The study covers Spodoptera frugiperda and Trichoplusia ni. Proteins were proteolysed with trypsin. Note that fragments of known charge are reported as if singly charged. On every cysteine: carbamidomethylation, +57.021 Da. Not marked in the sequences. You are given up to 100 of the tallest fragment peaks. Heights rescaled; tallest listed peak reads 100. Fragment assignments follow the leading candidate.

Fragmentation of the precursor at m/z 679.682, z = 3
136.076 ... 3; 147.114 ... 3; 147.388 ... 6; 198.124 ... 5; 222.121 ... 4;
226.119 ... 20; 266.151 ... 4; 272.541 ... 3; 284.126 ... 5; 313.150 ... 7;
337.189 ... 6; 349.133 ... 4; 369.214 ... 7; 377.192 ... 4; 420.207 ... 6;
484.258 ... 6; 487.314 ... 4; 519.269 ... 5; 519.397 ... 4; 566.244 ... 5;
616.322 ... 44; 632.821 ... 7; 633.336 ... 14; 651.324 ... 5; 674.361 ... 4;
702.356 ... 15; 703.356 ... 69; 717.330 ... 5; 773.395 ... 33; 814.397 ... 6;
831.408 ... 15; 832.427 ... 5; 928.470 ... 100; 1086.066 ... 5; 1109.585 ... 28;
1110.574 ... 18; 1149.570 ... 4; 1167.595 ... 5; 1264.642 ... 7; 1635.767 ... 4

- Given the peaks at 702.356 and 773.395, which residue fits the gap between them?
  The distance between the peaks is 71.039, which fits the residue mass of alanine (A), 71.037.

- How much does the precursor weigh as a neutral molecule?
  The expression (m/z − 1.00728) × 3 evaluates to 2036.024 Da.

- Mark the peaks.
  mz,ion
420.207,y4
519.269,y5 +V
616.322,y6 +P
703.356,y7 +S
831.408,y8 +Q
928.470,y9 +P
1167.595,y12 +PAA
1264.642,y13 +P
632.821,y13++
284.126,b3 +APD
702.356,b7
773.395,b8 +A
484.258,b10++ +PP
1109.585,b12 +AA
814.397,y8-NH3
1149.570,y12-H2O
674.361,a7
198.124,internal PQ-CO
226.119,internal PQ
266.151,internal APP
313.150,internal PQS
337.189,internal APPA
377.192,internal PAHA

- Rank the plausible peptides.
  APDLPAHAPPAAPQSPVGGMR, 99%

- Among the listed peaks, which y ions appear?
  y4, y5, y6, y7, y8, y9, y12 and y13.